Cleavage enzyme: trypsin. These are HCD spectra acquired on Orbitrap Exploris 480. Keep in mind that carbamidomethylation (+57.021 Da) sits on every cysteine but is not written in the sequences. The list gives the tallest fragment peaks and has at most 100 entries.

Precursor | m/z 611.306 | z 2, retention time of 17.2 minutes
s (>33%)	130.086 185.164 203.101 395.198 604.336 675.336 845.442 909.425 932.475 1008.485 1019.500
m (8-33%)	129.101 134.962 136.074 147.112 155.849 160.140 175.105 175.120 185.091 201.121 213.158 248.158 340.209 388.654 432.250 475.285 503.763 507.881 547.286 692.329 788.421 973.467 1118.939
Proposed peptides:
1. TTSSGLQDVGTR | 99%
Modified residues: none; Theoretical neutral mass: 1220.5997 Da; Intensity explained: 42%; Observed mass: 1220.597 Da; Order not shown by the fragments: L6-Q7, V9-T11
Annotation: 175.12 y1, 432.25 y4, 547.29 y5, 788.42 y7, 845.44 y8, 932.48 y9, 1019.50 y10, 203.10 b2, 675.34 b7, 185.09 b2-H2O, 175.11 a2